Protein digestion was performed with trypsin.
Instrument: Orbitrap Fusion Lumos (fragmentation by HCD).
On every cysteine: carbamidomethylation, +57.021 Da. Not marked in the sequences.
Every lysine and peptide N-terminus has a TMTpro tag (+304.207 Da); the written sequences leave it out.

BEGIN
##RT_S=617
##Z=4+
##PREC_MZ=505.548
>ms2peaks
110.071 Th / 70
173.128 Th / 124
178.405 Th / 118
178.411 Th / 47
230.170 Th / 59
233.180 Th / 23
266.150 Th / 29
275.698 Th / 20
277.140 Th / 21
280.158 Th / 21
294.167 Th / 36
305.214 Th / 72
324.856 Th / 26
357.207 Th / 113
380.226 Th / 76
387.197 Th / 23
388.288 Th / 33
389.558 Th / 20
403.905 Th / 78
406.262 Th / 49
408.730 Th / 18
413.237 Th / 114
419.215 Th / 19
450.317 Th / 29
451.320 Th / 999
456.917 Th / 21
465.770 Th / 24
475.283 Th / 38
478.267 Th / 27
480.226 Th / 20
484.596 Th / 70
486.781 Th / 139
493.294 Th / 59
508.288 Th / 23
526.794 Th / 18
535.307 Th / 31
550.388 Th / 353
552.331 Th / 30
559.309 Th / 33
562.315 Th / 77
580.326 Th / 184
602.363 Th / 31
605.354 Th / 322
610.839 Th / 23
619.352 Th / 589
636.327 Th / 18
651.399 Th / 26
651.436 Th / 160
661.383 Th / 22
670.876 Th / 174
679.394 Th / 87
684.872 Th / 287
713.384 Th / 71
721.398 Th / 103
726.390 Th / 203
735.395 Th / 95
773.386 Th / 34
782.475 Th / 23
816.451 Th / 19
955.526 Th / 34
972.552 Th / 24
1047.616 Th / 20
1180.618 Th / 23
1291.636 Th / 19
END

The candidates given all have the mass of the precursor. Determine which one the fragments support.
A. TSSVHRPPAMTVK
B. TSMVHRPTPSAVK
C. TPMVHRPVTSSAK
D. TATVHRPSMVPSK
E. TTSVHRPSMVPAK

Answer: A

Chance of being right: 0.99
Fragment ions: 451.320 -> y1+; 619.352 -> b9++; 550.388 -> y2+; 684.872 -> b10++; 726.390 -> b11-H2O++; 580.326 -> b3+; 651.436 -> y3+; 486.781 -> b6++; 413.237 -> b9+++; 357.207 -> b7+++; 735.395 -> b11++; 679.394 -> b4+; 562.315 -> b3-H2O+; 305.214 -> tag ion; 110.071 -> imm(H); 493.294 -> b2+; 406.262 -> b1+; 475.283 -> b2-H2O+; 294.167 -> int(HR); 955.526 -> b6-NH3+; 602.363 -> y8++; 535.307 -> b7++; 552.331 -> a3+; 266.150 -> int(PPA); 478.267 -> b6-NH3++; 651.399 -> a4+; 324.856 -> b6+++; 972.552 -> b6+; 782.475 -> y4+; 610.839 -> b9-NH3++; 661.383 -> b4-H2O+; 456.917 -> b10+++; 389.558 -> b8+++; 1047.616 -> y7+; 275.698 -> y2++; 816.451 -> b5+; 408.730 -> b5++; 526.794 -> b7-NH3++